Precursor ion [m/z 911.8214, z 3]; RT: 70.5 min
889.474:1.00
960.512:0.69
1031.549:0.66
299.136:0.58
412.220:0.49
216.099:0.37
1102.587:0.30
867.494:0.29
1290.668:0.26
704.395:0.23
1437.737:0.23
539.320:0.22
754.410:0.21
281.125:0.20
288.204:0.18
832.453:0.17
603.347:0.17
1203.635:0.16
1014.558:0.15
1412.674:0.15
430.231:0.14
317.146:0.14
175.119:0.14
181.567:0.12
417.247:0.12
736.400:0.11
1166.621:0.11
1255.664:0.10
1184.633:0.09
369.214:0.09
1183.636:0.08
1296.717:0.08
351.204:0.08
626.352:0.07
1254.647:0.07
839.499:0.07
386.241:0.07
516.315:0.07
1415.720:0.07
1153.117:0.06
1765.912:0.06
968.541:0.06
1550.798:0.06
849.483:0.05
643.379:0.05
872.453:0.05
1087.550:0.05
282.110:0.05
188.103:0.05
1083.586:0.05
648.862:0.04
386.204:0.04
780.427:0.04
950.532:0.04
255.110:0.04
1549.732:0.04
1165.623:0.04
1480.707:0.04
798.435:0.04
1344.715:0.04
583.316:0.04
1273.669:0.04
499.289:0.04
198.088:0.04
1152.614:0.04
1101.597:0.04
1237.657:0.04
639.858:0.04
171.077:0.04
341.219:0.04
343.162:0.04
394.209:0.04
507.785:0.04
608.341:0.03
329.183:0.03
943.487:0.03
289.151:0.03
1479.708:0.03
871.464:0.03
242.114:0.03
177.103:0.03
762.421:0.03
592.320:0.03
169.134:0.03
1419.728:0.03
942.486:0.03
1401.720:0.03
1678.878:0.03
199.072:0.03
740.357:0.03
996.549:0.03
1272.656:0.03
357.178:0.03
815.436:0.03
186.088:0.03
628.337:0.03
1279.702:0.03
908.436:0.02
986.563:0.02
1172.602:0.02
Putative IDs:
  NTTIPTK[Acetyl]K[Acetyl]SQIFSTAAAGQTSVEIR (prob. 90%)
Error: +2.9 ppm
Explained intensity: 76%
Cleavages seen: 22 of 24
Protein match: Import motor subunit, mitochondrial (SSC1, P0CS90)
Position in protein: 438-462
Observed mass: 2732.442 Da
Residues whose order the peaks leave open: N1-T2, P5-T6
Ion assignments:
175.12: y1 +R
288.20: y2 +I
417.25: y3 +E
516.32: y4 +V
603.35: y5 +S
704.40: y6 +T
832.45: y7 +Q
889.47: y8 +G
960.51: y9 +A
1031.55: y10 +A
1102.59: y11 +A
1203.64: y12 +T
1290.67: y13 +S
1437.74: y14 +F
1678.88: y16 +QI
1765.91: y17 +S
1152.61: y21++
216.10: b2 +NT
317.15: b3 +T
430.23: b4 +I
628.34: b6 +PT
798.44: b7 +K[Acetyl]
968.54: b8 +K[Acetyl]
1183.64: b10 +SQ
592.32: b10++
1296.72: b11 +I
648.86: b11++
499.29: y4-NH3
871.46: y8-H2O
872.45: y8-NH3
943.49: y9-NH3
1272.66: y13-H2O
1419.73: y14-H2O
198.09: b2-H2O
199.07: b2-NH3
299.14: b3-H2O
412.22: b4-H2O
780.43: b7-H2O
950.53: b8-H2O
1165.62: b10-H2O
583.32: b10-H2O++
1279.70: b11-NH3
639.86: b11-H2O++
188.10: a2
289.15: a3
186.09: internal GQ
329.18: internal SQI
341.22: internal K[Acetyl]K[Acetyl]
351.20: internal PTK[Acetyl]-H2O
369.21: internal PTK[Acetyl]
386.20: internal K[Acetyl]SQ
539.32: internal PTK[Acetyl]K[Acetyl]
626.35: internal PTK[Acetyl]K[Acetyl]S
754.41: internal PTK[Acetyl]K[Acetyl]SQ
1153.12: y21++ 13C
1184.63: b10 13C
1273.67: y13-H2O 13C

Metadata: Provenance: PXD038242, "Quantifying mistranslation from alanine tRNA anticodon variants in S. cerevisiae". The sample derives from Saccharomyces cerevisiae. The sample: material: cells; medium: medium lacking leucine and uracil. Proteins were proteolysed with trypsin. Acquired on Orbitrap Eclipse with HCD.